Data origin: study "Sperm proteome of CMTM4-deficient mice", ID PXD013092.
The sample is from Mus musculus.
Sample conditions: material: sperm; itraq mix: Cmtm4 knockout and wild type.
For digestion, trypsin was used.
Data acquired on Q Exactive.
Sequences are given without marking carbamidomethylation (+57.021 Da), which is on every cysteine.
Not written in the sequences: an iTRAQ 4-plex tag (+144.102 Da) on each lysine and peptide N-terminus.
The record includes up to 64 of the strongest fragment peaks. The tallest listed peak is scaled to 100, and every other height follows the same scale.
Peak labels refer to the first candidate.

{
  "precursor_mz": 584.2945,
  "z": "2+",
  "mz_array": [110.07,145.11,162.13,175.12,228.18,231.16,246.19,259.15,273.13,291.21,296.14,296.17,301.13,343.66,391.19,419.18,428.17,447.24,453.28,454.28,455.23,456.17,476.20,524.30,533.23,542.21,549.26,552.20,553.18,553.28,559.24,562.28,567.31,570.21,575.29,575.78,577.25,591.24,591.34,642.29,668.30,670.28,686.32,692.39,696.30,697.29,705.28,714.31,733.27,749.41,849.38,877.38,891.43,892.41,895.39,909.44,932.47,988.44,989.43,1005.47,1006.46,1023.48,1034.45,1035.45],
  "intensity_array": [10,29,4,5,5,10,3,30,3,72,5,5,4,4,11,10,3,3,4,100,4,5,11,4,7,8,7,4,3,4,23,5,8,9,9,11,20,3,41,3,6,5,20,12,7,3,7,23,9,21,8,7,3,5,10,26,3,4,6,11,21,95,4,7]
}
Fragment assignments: 110.07: imm(H); 145.11: cleaved tag; 231.16: a(1); 259.15: b(1); 273.13: internal-HY-CO; 291.21: y(1); 296.14: internal-GTH; 301.13: internal-HY; 391.19: a(2); 419.18: b(2); 454.28: y(2); 455.23: y(6)²⁺; 456.17: internal-CGTH; 476.20: b(3); 549.26: a(4); 559.24: b(4)-H2O; 575.29: prec-H2O²⁺; 575.78: prec-NH3²⁺; 577.25: b(4); 591.34: y(3); 686.32: a(5); 692.39: y(4); 696.30: b(5)-H2O; 714.31: b(5); 749.41: y(5); 849.38: a(6); 877.38: b(6); 891.43: y(6)-H2O; 892.41: y(6)-NH3; 909.44: y(6)
Proposed peptides: {"NCGTHYK": "very high"}
Monoisotopic mass: 1166.5746 Da | Intensity explained: 66% | Backbone bonds with an ion: 6 of 6 | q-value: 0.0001 | Specificity: one end was not made by the enzyme